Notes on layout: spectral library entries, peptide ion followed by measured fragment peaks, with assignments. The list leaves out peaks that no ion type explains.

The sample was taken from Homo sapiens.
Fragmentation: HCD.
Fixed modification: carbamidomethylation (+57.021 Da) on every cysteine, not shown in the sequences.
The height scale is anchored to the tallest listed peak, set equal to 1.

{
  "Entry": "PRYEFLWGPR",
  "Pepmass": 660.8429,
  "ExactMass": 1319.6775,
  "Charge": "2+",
  "Mz": [120.082, 136.077, 159.093, 175.121, 233.167, 249.125, 255.148, 261.163, 265.121, 272.174, 277.120, 293.116, 312.168, 329.196, 440.186, 498.250, 515.277, 525.270, 553.271, 628.362, 758.404, 775.431, 886.466, 887.455, 904.473, 1067.539],
  "intensity": [0.10, 0.60, 0.05, 0.05, 0.07, 0.02, 0.04, 0.03, 0.67, 0.05, 0.02, 0.66, 0.05, 0.35, 0.20, 0.04, 0.59, 0.04, 0.03, 0.30, 0.02, 1.00, 0.03, 0.03, 0.19, 0.08],
  "ion": ["imm. F", "imm. Y", "imm. W", "y1", "FL-28 internal", "EF-28 internal", "y2-17", "FL internal", "YE-28 internal", "y2", "EF internal", "YE internal", "y3-17", "y3", "YEF internal", "y4-17", "y4", "b8^2+", "YEFL internal", "y5", "y6-17", "y6", "y7-18", "y7-17", "y7", "y8"]
}
Confidence in the match: 90%